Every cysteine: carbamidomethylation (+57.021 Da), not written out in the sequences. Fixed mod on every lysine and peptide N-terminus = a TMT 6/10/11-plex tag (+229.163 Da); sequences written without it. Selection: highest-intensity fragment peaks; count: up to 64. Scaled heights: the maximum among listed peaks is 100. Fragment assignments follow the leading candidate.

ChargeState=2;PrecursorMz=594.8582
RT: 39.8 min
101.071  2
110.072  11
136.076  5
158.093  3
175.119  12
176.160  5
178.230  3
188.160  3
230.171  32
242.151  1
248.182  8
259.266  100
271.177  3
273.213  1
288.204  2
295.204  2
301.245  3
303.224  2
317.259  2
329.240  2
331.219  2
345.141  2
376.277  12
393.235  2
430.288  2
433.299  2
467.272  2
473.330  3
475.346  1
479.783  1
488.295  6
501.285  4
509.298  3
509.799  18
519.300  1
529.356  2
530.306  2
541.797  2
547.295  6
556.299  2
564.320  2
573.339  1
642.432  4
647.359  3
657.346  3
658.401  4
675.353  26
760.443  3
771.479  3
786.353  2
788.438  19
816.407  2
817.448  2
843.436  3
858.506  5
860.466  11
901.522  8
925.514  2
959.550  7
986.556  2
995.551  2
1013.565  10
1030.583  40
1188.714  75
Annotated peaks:
- immonium Q, 101.07
- y1-NH3, 158.09
- y1, 175.12
- cleaved tag, 230.17
- y2-NH3, 271.18
- y2, 288.20
- a1, 303.22
- b1, 331.22
- a3, 519.30
- b3, 547.30
- y5, 642.43
- a4, 647.36
- b4-H2O, 657.35
- b4, 675.35
- a5, 760.44
- y6, 771.48
- b5, 788.44
- y7, 858.51
- b6, 901.52
- p, 1188.71
Shortlist:
* TSEQIIIR (90%)
Mods: only the fixed ones; Calculated monoisotopic mass: 1187.7077 Da; Error: -4.9 ppm; Share of listed intensity explained: 41%; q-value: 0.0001; Protein: Uncharacterized protein YclG (yclG, P94409); Residues: 172-179; Order taken from the database: none

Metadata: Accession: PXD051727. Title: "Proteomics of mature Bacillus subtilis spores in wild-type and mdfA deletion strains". Taxonomy: Bacillus subtilis PY79. Experimental condition: strain: PY79; material: mature spores; extract: high pH reversed-phase peptide fraction; fraction: 3. Digested with trypsin. Measured on Orbitrap Fusion.